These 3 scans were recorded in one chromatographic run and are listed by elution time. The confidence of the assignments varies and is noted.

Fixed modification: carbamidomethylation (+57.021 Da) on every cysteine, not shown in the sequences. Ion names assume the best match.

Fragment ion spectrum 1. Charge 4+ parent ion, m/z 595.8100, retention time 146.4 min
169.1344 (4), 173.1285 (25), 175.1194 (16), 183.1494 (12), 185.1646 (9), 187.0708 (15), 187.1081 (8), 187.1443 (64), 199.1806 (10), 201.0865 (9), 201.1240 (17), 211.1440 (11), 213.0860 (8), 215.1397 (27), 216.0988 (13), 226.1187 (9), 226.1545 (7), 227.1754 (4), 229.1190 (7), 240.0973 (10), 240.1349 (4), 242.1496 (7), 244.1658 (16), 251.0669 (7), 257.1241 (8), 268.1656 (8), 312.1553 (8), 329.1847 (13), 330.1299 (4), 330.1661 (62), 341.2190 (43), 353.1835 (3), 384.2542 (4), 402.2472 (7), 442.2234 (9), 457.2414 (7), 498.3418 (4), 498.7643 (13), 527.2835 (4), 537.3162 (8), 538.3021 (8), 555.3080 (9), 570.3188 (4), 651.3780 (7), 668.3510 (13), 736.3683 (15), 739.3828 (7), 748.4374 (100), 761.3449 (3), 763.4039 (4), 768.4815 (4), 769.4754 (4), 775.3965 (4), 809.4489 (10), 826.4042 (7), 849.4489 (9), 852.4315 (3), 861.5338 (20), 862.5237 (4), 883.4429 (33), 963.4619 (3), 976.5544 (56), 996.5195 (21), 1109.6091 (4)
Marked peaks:
y1 175.1194
y3 402.2472
y5 668.3510
y6 739.3828
y7 826.4042
y8 883.4429
y8++ 442.2234
y9 996.5195
y9++ 498.7643
y10 1109.6091
y10++ 555.3080
b2 201.1240
b3 329.1847
b4 457.2414
b5 570.3188
b3-NH3 312.1553
a2 173.1285
GSA internal 216.0988
AEE internal 330.1299
SQ[Deamidated]L internal 330.1661
Putative IDs:
#1 SLQQLAEERSQ[Deamidated]LLGSAHEVQR, 0.80
#2 SLQQLAEERSQLLGSAHEVQR picked at isotope +1, 0.15
Either deamidation, or the instrument picked a heavier isotope.

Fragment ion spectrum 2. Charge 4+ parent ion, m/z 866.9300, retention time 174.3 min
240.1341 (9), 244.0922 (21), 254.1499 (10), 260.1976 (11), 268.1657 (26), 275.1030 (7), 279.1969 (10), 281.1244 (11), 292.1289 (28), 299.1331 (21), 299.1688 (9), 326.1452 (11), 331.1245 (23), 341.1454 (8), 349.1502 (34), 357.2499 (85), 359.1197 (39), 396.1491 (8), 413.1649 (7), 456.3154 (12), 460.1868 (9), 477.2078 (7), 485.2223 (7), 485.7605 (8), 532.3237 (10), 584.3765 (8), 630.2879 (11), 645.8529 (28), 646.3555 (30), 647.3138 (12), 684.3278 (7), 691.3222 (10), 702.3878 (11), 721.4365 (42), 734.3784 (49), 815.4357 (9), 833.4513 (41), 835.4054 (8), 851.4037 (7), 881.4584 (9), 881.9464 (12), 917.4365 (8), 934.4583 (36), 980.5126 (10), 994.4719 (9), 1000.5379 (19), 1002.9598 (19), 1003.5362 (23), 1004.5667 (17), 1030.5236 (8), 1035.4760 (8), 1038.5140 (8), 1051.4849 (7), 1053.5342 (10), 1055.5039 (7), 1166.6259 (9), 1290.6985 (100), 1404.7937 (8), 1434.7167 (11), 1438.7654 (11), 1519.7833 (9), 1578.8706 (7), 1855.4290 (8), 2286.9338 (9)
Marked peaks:
y2 260.1976
y3 357.2499
y4 456.3154
y5 584.3765
y6 721.4365
y11 1290.6985
y11++ 645.8529
y12++ 702.3878
y15++ 881.4584
b3 349.1502
b4 477.2078
b6 647.3138
b4-NH3 460.1868
b6-NH3 630.2879
PNS-H2O internal 281.1244
PNS internal 299.1331
QGL internal 299.1688
PNN internal 326.1452
SQD internal 331.1245
QDP internal 341.1454
DQD internal 359.1197
y11++ isotope 646.3555
Putative IDs:
#1 GQYQGLSQDPNSLSNLDQDLPNNMIHQVPIK picked at isotope +1, 0.85
#2 other, 0.15

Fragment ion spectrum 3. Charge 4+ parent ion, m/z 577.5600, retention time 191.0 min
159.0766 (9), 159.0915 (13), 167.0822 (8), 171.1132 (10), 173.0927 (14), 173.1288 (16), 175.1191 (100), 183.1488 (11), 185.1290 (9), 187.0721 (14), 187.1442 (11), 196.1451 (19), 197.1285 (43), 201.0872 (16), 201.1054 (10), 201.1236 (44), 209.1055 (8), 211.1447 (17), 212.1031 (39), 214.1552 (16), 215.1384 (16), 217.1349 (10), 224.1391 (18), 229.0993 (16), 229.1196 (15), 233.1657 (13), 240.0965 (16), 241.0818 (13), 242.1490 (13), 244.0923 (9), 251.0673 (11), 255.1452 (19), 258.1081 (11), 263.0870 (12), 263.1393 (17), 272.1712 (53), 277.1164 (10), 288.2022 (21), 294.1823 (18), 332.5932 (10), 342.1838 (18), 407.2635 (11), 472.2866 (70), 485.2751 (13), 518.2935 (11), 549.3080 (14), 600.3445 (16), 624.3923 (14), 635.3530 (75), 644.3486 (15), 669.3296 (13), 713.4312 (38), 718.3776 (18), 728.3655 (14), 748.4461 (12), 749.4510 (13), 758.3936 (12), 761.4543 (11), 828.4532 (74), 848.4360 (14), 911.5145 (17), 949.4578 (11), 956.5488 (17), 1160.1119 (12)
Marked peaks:
y1 175.1191
y2 272.1712
y4 472.2866
y5 600.3445
y6 713.4312
y7 828.4532
y8 956.5488
b4 518.2935
b6 718.3776
y2-NH3 255.1452
Putative IDs:
#1 KLFEAEEQDLFKDIQSLPR picked at isotope +1, 0.90

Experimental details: Sample species: Homo sapiens. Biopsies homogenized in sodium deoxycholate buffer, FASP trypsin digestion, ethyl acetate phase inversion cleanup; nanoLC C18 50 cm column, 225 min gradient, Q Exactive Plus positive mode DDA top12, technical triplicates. Experimental condition: material: colon mucosa biopsy (sigmoid); clinical group: ulcerative colitis (non-inflamed tissue); method: nanoLC C18, Q Exactive Plus, positive DDA, label-free. The protease here was trypsin. Fragmentation mode: HCD.